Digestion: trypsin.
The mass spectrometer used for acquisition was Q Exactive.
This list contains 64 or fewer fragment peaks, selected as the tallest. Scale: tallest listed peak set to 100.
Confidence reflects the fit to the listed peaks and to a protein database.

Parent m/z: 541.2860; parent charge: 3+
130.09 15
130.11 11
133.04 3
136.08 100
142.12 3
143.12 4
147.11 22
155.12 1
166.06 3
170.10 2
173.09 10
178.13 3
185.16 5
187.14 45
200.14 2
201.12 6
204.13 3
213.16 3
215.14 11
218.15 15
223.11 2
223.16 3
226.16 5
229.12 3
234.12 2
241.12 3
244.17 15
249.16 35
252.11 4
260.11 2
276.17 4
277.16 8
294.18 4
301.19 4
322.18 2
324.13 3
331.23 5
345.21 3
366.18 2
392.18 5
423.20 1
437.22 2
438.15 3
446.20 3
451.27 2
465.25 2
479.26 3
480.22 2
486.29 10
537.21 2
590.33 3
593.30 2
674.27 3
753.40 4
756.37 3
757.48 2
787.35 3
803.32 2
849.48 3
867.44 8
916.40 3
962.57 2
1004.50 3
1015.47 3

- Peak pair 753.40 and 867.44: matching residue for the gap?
  Measured gap 114.04 versus residue mass 114.04: a match to asparagine (N).

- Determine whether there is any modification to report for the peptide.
  Yes, the peptide carries carbamidomethylation on C9.

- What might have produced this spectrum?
  LYLDIHNYC(cam)VLAK [0.99]

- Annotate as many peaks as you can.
  130.09 y1-NH3, 133.04 immonium C(cam), 136.08 immonium Y, 147.11 y1, 185.16 VL-CO internal, 200.14 y2-H2O, 201.12 y2-NH3, 213.16 VL internal, 218.15 y2, 229.12 LD internal, 249.16 a2, 252.11 HN internal, 260.11 C(cam)V internal, 277.16 b2, 331.23 y3, 366.18 DIH internal, 392.18 YLD internal, 438.15 NYC(cam) internal, 479.26 LDIH internal, 480.22 DIHN internal, 537.21 NYC(cam)V internal, 590.33 y5, 753.40 y6, 867.44 y7, 1004.50 y8

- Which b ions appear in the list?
  b2.

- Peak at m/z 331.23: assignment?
  The peak at m/z 331.23 is assigned to y3, which represents the last 3 residues (LAK), charge 1+.

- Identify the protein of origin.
  Cytokine like 1 (CYTL1, F6WCB7), residues 87 to 99.